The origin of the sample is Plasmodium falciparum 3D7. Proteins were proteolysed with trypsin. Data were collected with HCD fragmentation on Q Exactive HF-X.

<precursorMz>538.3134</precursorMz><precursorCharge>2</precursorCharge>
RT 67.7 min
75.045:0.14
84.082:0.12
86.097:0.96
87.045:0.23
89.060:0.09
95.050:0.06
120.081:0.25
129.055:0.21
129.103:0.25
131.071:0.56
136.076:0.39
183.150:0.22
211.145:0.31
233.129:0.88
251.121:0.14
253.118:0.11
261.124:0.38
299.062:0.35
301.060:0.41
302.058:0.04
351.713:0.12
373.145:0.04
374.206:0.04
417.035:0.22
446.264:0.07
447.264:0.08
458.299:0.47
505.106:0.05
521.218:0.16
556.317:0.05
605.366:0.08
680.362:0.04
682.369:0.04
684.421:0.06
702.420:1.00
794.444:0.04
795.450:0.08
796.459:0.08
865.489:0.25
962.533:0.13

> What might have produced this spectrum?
{"IPYPFPTLK": "99%"}

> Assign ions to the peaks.
immonium K-NH3 at 84.082, immonium L/I at 86.097, immonium F at 120.081, y(1)-H2O at 129.103, immonium Y at 136.076, a(2) at 183.150, b(2) at 211.145, internal-PY-CO at 233.129, internal-PY at 261.124, y(6)++ at 351.713, b(3) at 374.206, y(4) at 458.299, internal-PFPTL at 556.317, y(5) at 605.366, y(6) at 702.420, y(7) at 865.489, y(8) at 962.533

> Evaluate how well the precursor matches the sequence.
Theoretical m/z = 538.3130, thus error = +0.8 ppm.